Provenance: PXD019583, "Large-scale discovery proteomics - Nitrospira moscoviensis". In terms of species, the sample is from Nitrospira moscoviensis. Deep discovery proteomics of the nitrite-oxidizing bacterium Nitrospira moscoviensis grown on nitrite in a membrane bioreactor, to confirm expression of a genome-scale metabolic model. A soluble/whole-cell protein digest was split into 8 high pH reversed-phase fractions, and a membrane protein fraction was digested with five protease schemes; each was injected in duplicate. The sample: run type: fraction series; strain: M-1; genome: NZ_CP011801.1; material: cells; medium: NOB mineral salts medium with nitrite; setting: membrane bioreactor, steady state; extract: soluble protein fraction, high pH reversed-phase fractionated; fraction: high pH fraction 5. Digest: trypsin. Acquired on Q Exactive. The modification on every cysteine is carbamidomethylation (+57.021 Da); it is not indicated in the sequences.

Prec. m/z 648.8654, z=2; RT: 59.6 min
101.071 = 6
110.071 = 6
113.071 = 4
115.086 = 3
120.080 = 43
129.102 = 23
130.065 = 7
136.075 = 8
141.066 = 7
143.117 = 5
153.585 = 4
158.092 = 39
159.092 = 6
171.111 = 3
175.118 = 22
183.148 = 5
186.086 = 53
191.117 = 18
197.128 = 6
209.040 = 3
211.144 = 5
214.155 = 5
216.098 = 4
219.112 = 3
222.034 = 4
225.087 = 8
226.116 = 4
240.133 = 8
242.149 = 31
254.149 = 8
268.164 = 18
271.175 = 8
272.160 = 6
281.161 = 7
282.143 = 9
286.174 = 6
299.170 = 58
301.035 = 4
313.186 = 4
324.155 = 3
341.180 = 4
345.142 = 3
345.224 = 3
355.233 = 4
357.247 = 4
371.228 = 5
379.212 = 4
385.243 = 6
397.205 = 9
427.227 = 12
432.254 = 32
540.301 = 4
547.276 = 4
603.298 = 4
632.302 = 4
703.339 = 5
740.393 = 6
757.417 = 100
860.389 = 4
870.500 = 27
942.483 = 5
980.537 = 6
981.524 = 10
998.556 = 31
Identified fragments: y1 +R (175.12), y4 +AVS (432.25), y5 +D (547.28), y7 +PI (757.42), y7²⁺ (379.21), y8 +I (870.50), y9 +Q (998.56), b2 +NA (186.09), b3 +I (299.17), b4 +Q (427.23), y7-NH3 (740.39), y9-NH3 (981.52), b3-H2O (281.16), b3-NH3 (282.14), a2 (158.09), a3 (271.18), int AV-CO (143.12), int AV (171.11), int IP-CO (183.15), int IP (211.14), int IQ-CO (214.16), int IQ (242.15), int AIQ (313.19), int IQI (355.23), int PIDA (397.21), immonium Q (101.07)
Proposed peptide: NAIQIPIDAVSR
Confidence: 0.99
Modified residues: none | Monoisotopic mass: 1295.7197 Da | Mass error: -2.7 ppm | Share of listed intensity explained: 65% | Bonds covered: 7 of 11 | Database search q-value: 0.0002 | Residues whose order the peaks leave open: N1-A2, P6-I7, A9-S11